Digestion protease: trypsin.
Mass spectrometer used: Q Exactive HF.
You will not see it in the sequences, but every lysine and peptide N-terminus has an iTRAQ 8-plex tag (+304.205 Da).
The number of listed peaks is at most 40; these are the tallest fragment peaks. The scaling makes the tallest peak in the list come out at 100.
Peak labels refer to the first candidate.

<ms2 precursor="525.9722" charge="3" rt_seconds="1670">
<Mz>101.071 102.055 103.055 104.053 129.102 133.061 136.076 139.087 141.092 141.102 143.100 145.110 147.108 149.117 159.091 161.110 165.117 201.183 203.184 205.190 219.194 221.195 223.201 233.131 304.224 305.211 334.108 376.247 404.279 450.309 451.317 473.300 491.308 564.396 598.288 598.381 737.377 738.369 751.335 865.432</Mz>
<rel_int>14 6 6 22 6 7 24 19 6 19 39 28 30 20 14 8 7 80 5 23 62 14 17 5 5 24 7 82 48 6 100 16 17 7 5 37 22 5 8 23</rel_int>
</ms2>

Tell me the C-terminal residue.
K = lysine.

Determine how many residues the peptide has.
Length: 8 residues.

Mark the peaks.
101.07,immonium Q
104.05,immonium M
305.21,tag ion
334.11,internal-SMD
404.28,b1
451.32,y1
473.30,b2-H2O
491.31,b2
598.38,y2
737.38,b4
865.43,b5

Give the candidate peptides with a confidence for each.
VSMDQLFK
Match confidence: secure

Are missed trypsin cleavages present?
None.

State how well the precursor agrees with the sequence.
Expected m/z 525.9723; deviation -0.3 ppm.

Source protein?
Peroxiredoxin-5 (A0A3Q1F747), residues 51 to 58.

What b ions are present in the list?
b1, b2, b4 and b5.